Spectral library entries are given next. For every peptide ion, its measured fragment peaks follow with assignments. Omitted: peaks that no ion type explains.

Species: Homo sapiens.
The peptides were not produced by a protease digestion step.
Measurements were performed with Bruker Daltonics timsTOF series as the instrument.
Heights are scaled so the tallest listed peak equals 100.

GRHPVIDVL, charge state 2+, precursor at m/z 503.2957
330.700(3) "b6²⁺"
351.183(12) "b3"
425.231(13) "int. PVID"
519.305(7) "a5"
547.305(38) "b5"
660.380(17) "b6"
775.416(100) "b7"
792.448(5) "y7"
856.451(3) "b8-H2O"
874.481(13) "b8"
Assignment confidence: very strong, 99%

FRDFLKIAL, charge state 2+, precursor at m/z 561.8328
304.177(1) "b2"
316.214(2) "y3"
376.185(2) "int. DFL"
419.194(4) "b3"
444.312(1) "y4"
549.255(4) "b4-NH3"
566.266(10) "b4"
651.354(24) "a5"
661.325(4) "b5-H2O"
679.349(67) "b5"
790.422(1) "b6-NH3"
807.446(100) "b6"
892.535(17) "a7"
902.517(30) "b7-H2O"
920.527(49) "b7"
963.574(14) "a8"
991.567(24) "b8"
1122.656(63) "precursor"
Assignment confidence: very strong, 99%

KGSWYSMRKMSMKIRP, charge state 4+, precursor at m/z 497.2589
375.178(6) "int. SMR"
385.252(18) "y3"
513.343(29) "y4"
619.979(20) "y15³⁺"
622.290(8) "b5"
714.390(8) "y6-NH3"
731.423(18) "y6"
737.333(7) "b12²⁺"
862.446(13) "y7"
927.444(11) "b15-NH3²⁺"
1277.684(21) "y10"
1347.711(37) "y11-NH3"
1364.716(72) "y11"
1527.782(100) "y12"
1713.856(21) "y13"
Assignment confidence: very strong, 99%

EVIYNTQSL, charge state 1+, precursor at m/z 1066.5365
278.110(15) "int. YN"
342.198(31) "b3"
347.189(14) "y3"
379.159(22) "int. YNT"
391.191(13) "int. IYN"
430.227(19) "y4-H2O"
448.226(35) "y4"
487.249(13) "b4-H2O"
505.257(33) "b4"
507.215(22) "int. YNTQ"
544.268(19) "y5-H2O"
545.253(37) "y5-NH3"
562.280(37) "y5"
591.303(25) "a5"
602.272(25) "b5-NH3"
619.303(79) "b5"
692.346(18) "a6"
702.335(73) "b6-H2O"
707.332(59) "y6-H2O"
708.311(20) "y6-NH3"
720.346(85) "b6"
725.341(100) "y6"
821.393(29) "y7-NH3"
830.399(15) "b7-H2O"
831.388(40) "b7-NH3"
838.424(44) "y7"
848.408(50) "b7"
907.434(14) "a8"
917.431(22) "b8-H2O"
918.426(65) "b8-NH3"
935.443(38) "b8"
1048.529(27) "precursor-H2O"
1049.522(67) "precursor-NH3"
Assignment confidence: very strong, 99%

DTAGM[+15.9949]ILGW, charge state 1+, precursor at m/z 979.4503
261.124(5) "int. M[+15.9949]I"
276.100(6) "int. AGM[+15.9949]"
318.144(11) "int. GM[+15.9949]I"
345.140(11) "b4"
428.180(14) "b5-CH4SO"
474.161(30) "b5-H2O"
488.270(11) "y4"
492.170(99) "b5"
541.253(34) "b6-CH4SO"
577.258(59) "a6"
587.243(33) "b6-H2O"
605.255(100) "b6"
654.341(25) "b7-CH4SO"
690.343(30) "a7"
700.332(53) "b7-H2O"
711.367(27) "b8-CH4SO"
718.342(57) "b7"
747.367(17) "a8"
757.342(15) "b8-H2O"
775.353(13) "b8"
915.453(11) "precursor-CH4SO"
961.428(12) "precursor-H2O"
Assignment confidence: strong, 90%
Other candidates: TM[+15.9949]NELLGW (very weak, 10%)